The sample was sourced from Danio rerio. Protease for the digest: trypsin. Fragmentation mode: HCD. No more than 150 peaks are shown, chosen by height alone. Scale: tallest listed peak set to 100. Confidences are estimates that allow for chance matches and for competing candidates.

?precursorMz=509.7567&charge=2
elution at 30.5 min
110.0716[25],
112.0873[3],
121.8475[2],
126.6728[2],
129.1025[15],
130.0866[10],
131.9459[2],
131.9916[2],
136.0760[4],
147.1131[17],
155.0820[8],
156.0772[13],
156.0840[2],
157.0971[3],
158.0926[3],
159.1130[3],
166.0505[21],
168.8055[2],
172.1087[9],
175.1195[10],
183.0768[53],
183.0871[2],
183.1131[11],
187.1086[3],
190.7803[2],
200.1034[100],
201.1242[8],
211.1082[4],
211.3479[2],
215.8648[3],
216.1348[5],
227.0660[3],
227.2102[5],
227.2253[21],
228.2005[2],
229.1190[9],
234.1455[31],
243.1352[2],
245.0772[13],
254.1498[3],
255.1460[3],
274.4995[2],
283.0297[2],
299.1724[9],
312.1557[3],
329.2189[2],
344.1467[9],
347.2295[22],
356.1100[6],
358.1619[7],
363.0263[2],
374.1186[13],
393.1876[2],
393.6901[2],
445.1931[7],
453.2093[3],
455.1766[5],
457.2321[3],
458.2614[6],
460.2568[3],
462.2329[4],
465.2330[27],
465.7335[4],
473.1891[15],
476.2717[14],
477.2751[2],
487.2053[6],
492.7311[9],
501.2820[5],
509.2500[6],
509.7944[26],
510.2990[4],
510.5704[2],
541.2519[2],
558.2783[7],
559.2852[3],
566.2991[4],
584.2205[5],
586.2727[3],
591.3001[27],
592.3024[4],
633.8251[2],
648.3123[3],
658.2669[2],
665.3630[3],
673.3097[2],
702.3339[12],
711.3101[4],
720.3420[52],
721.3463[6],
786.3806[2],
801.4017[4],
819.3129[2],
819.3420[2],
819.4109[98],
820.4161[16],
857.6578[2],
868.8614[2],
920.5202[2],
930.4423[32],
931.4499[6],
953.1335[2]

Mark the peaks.
147.1131 y1 +K | 234.1455 y2 +S | 347.2295 y3 +L | 476.2717 y4 +E | 591.3001 y5 +D | 720.3420 y6 +E | 819.4109 y7 +V | 200.1034 b2 +AQ | 299.1724 b3 +V | 129.1025 y1-H2O | 130.0866 y1-NH3 | 216.1348 y2-H2O | 329.2189 y3-H2O | 458.2614 y4-H2O | 702.3339 y6-H2O | 801.4017 y7-H2O | 930.4423 y8-NH3 | 465.2330 y8-H2O^2+ | 183.0768 b2-NH3 | 172.1087 a2 | 183.1131 int(LS-H2O) | 201.1242 int(LS) | 211.1082 int(VE-H2O) | 227.0660 int(ED-H2O) | 229.1190 int(VE) | 243.1352 int(EL) | 245.0772 int(ED) | 344.1467 int(VED) | 356.1100 int(EDE-H2O) | 358.1619 int(DEL) | 374.1186 int(EDE) | 445.1931 int(DELS) | 473.1891 int(VEDE) | 487.2053 int(EDEL) | 465.7335 y8-H2O^2+ 13C | 477.2751 y4 13C | 592.3024 y5 13C | 721.3463 y6 13C | 820.4161 y7 13C | 931.4499 y8-NH3 13C

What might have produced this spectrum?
{"AQVEDELSK": "very high, 99%"}

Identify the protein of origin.
Plectin (pleca, A0A8M9P1W1), residues 2425 to 2433.

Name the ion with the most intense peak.
m/z 200.1034 represents b2, namely the first 2 residues (AQ), charge 1+.

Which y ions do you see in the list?
y1, y2, y3, y4, y5, y6 and y7.